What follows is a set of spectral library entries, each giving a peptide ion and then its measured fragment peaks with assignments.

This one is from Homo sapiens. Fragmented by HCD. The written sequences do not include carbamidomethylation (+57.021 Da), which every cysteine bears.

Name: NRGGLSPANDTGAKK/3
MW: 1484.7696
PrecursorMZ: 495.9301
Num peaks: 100
102.05 3
122.08 2
129.10 29 y1-H2O
130.09 3 y1-NH3
136.07 2
141.10 9 internal PA-CO
143.12 1
147.11 7 y1
155.08 1
157.10 3 internal SP-CO
159.08 1 internal TG
164.03 1
167.95 2
169.10 8 internal PA
185.09 1 internal SP
185.96 2
200.14 3 internal AK
202.08 1 internal ND-CO
230.08 2 internal ND
235.65 5
238.10 2
243.66 1 y5-H2O++
247.91 2
249.91 2
252.66 2 y5++
256.65 1
265.92 1
270.16 5
270.64 2
271.15 3 b2
275.21 7 y2
277.89 1
279.16 4
283.14 5 internal PAN
284.15 5 b6-H2O++
293.16 12 b6++
318.68 4
320.12 1
327.69 3
332.68 5 b7-H2O++
341.68 9 b7++
346.24 2 y3
350.14 1
358.68 2 y7-NH3++
367.19 3 y7++
385.19 10 b4
388.15 1
398.16 6 internal PAND
403.26 8 y4
427.20 2
442.15 1
442.24 3 y9-H2O++
442.73 10 y9-NH3++
451.24 33 y9++
459.18 3
470.28 11 a5
486.25 3
489.58 2
489.82 3
489.95 1
490.26 1
498.28 40 b5
504.31 21 y5
516.29 2
532.81 5
539.31 2
540.28 2
541.33 2
544.97 2
550.27 2
555.30 4
557.31 18 a6
567.30 35 b6-H2O
585.31 100 b6
587.32 3
597.78 1 b13-NH3++
619.34 17 y6
625.29 2
634.33 2
642.81 1
715.37 3 y7-H2O
716.36 9 y7-NH3
725.40 4 a8
733.38 46 y7
744.36 2
745.36 2
753.40 13 b8
773.38 2
786.41 2 y8-H2O
787.39 7 y8-NH3
804.42 27 y8
815.39 2
816.38 2
818.36 2
870.68 1
884.45 6
901.47 20 y9
982.46 3
1099.56 1
1175.08 2
ID confidence: 99%

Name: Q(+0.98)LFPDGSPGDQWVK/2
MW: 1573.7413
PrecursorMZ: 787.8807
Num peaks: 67
120.08 47 imm F
129.10 4 y1-H2O
130.09 4 y1-NH3
136.08 1
147.11 8 y1
159.09 4 imm W
185.09 4 internal SP
197.13 6
213.09 15 internal PD
215.14 47 a2
217.13 3 internal FP-CO
225.12 10 b2-H2O
243.13 71 b2
245.13 2 internal FP
246.18 4 y2
270.11 11 internal PDG
287.13 2
311.14 3
329.15 5
339.13 9
344.20 2
345.18 2
357.14 20 internal PDGS
360.16 3 internal FPD
372.19 4 b3-H2O
390.20 6 b3
398.17 3 internal PGDQ
415.21 3 y7++
432.26 5 y3
451.22 2
486.20 3
504.21 3
542.31 2 y4-H2O
543.30 3 y4-NH3
556.25 2
560.32 14 y4
584.27 15 b5-H2O
593.28 82 y11++
608.24 1
626.24 8
657.81 3 y12-H2O++
666.82 34 y12++
675.35 3 y5
683.32 7 internal PGDQWV
701.32 2
718.35 1
732.38 4 y6
736.29 3
754.30 4
773.32 2
808.43 2
811.41 2 y7-H2O
829.42 76 y7
901.41 3
916.46 9 y8
922.37 3
940.38 4
941.39 2
973.48 33 y9
1021.44 4
1039.45 7
1070.49 2 y10-H2O
1078.59 2
1088.50 23 y10
1167.55 6 y11-H2O
1185.56 100 y11
1332.63 6 y12
ID confidence: 99%

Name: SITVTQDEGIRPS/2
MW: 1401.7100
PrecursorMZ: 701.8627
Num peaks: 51
120.08 7
122.84 4
129.10 7
136.08 6
140.05 5
147.11 4
157.13 31
173.13 100 a2
185.13 15
199.07 6
201.11 8
201.12 67 b2
203.10 8 y2
210.08 40
215.38 6
232.06 70
284.01 13
284.16 59 b3-H2O
289.16 13
297.03 9
302.17 31 b3
315.04 72
352.99 7
359.07 8
359.20 44 y3
371.13 9
379.79 8
383.23 11 b4-H2O
400.16 9
445.18 16
455.84 8
471.99 11
496.69 8
496.99 11
529.31 47 y5
601.26 12
654.73 9
658.35 40 y6
717.08 10
719.33 33
773.39 29 y7
901.44 16 y8
961.42 12
1002.48 58 y9
1003.48 63
1090.47 17
1101.56 11 y10
1172.52 11
1201.53 13
1202.60 17 y11
1219.52 13
ID confidence: 99%